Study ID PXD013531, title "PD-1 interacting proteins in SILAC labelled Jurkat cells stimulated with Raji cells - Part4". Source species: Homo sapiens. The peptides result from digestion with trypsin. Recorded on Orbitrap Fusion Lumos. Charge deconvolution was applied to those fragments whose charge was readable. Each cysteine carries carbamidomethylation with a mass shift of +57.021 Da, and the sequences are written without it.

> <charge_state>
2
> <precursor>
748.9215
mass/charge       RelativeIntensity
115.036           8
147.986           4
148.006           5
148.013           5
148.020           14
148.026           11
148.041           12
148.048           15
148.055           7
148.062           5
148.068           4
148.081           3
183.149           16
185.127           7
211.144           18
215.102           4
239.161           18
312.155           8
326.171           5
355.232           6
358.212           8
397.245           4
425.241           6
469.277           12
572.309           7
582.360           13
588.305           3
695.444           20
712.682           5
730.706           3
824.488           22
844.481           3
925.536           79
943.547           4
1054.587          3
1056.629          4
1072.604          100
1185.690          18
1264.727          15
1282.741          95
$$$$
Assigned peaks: 185.127 is y1 +R(+10), 355.232 is y3 +GI, 469.277 is y4 +N, 582.360 is y5 +L, 695.444 is y6 +L, 824.488 is y7 +E, 925.536 is y8 +T, 1072.604 is y9 +F, 1185.690 is y10 +L, 1282.741 is y11 +P, 215.102 is b2 +VD, 312.155 is b3 +P, 425.241 is b4 +L, 572.309 is b5 +F, 1054.587 is y9-H2O, 1264.727 is y11-H2O, 397.245 is a4, 183.149 is PL-CO internal, 211.144 is PL internal, 326.171 is DPL internal, 358.212 is PLF internal, 588.305 is PLFTE internal
Match: VDPLFTELLNGIR(+10)
Match confidence: confident
Matched intensity: 78%; Cleavages seen: 10 of 12; Organism: Homo sapiens; Residues whose order the peaks leave open: V1-D2, G11-I12